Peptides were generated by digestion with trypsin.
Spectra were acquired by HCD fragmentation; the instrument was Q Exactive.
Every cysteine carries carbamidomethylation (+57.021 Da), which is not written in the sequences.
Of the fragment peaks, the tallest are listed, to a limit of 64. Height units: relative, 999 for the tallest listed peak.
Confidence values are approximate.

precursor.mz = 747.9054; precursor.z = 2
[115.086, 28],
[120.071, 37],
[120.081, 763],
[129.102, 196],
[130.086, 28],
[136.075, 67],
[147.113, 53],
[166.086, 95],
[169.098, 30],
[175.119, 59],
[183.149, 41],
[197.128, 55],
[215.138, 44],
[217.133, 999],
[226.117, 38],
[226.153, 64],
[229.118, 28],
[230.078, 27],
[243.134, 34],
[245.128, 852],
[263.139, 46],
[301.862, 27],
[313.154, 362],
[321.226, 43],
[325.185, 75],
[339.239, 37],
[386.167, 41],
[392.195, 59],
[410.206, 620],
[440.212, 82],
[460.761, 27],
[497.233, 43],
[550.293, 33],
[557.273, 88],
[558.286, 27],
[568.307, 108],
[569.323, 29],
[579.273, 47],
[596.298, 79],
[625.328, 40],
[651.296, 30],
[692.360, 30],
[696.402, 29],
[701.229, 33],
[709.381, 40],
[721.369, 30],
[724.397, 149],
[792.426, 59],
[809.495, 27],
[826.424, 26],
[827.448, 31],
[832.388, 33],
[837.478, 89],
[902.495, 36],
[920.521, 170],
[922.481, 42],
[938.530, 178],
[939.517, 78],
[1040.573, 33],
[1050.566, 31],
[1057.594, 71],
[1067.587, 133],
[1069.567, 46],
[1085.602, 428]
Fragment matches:
120.081 → immonium F
166.086 → y1+
197.128 → internal LT-H2O
215.138 → internal LT
217.133 → internal FP-CO
226.153 → b2+
230.078 → internal ND
245.128 → internal FP
313.154 → y2+
321.226 → b3-H2O+
325.185 → internal PLN
339.239 → b3+
386.167 → internal NDGV
392.195 → y3-H2O+
410.206 → y3+
440.212 → internal PLND
460.761 → b9-H2O++
497.233 → internal PLNDG
550.293 → b5-H2O+
557.273 → y4+
568.307 → b5+
596.298 → internal PLNDGV
625.328 → b6+
696.402 → a7+
724.397 → b7+
837.478 → b8+
920.521 → b9-H2O+
938.530 → b9+
1067.587 → b10-H2O+
1085.602 → b10+
Hits:
1) KPLNDGVLTFPFF - almost certain
Precursor error: +2.9 ppm
Observed mass: 1493.796 Da
Order taken from the database: K1-P2, N4-D5